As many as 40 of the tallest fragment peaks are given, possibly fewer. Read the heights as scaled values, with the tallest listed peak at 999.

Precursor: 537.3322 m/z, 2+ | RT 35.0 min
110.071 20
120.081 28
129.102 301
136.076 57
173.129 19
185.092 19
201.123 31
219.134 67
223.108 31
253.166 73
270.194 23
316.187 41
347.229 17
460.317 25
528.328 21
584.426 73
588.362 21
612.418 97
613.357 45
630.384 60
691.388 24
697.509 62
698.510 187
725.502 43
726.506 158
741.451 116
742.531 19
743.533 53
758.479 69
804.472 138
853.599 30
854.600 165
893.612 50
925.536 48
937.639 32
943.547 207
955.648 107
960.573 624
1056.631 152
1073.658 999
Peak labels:
120.081	imm. F
201.123	y2-H2O
219.134	y2
253.166	b2-NH3
270.194	b2
316.187	y3
528.328	prec-H2O^2
613.357	b5-NH3
630.384	b5
741.451	b6-NH3
758.479	b6
804.472	y7
925.536	b8-NH3
943.547	y8-NH3
960.573	y8
1073.658	prec
Matches:
#1 IRFGRKPSL	0.99
Modified residues: none; Chemical formula: C49H84N16O11; Explained intensity: 60%; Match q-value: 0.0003; Order not shown by the fragments: F3-R5, S8-L9
Looks chimeric with: KRTLLIKTV (2+, m/z 536.37): y3 347.229, y4 460.317, b5 612.418, b6 725.502, b7 853.599

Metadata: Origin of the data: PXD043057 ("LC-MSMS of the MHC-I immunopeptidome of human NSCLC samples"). The material is from Homo sapiens. Conditions of this sample: material: lung tumor tissue; clinical group: non-small cell lung carcinoma; extract: MHC class I immunoprecipitation (W6/32), eluted peptides. Prep note: protease digestion skipped. The mass spectrometer was orbitrap.